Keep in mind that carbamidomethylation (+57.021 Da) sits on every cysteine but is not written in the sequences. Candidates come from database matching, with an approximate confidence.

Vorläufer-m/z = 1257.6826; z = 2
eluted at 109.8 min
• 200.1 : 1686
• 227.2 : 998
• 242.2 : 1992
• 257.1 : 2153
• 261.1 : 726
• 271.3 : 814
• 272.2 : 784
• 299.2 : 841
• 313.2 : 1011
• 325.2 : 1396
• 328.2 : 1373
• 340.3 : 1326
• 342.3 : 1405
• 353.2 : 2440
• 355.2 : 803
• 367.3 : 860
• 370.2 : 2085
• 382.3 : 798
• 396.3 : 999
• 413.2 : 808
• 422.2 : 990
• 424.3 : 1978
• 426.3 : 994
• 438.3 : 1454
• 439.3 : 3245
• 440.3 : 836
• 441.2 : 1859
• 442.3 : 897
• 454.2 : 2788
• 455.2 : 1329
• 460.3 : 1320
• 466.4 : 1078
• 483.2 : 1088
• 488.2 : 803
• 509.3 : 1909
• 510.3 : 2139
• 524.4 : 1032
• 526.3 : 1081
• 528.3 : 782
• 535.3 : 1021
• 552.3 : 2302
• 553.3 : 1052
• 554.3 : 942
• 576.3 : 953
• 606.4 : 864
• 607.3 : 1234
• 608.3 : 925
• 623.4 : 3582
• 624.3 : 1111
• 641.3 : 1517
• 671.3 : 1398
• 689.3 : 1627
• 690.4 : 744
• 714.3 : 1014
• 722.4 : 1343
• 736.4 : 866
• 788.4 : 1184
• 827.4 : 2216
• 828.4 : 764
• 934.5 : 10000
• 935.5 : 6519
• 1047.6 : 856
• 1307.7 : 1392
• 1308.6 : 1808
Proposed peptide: AQGIALSLPELNPYIPDDFTLVK
Estimated probability: 99%
Formula: C117H184N26O35 | Matched intensity: 43% | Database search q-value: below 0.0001
Peak annotations: b2 = 200.1; b3 = 257.1; a4 or y3-NH3 = 342.3; b4-NH3 = 353.2; b4 = 370.2; a5 = 413.2; b5 = 441.2; y4 = 460.3; a6 = 526.3; b6 = 554.3; y5 = 607.3; b7-H2O = 623.4; b7 = 641.3; y6 = 722.4; b8-H2O = 736.4; y8 = 934.5; y8 iso1 = 935.5; y9 = 1047.6; y11 = 1307.7

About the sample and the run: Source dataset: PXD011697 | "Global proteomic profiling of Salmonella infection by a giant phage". Sample species: Salmonella phage SPN3US. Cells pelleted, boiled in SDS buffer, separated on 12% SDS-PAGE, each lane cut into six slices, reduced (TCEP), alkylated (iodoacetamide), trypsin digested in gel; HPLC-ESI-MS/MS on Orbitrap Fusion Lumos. For digestion, trypsin was used. Instrument used: Orbitrap Fusion Lumos. Fragment masses are of low resolution, good to about 0.5 m/z.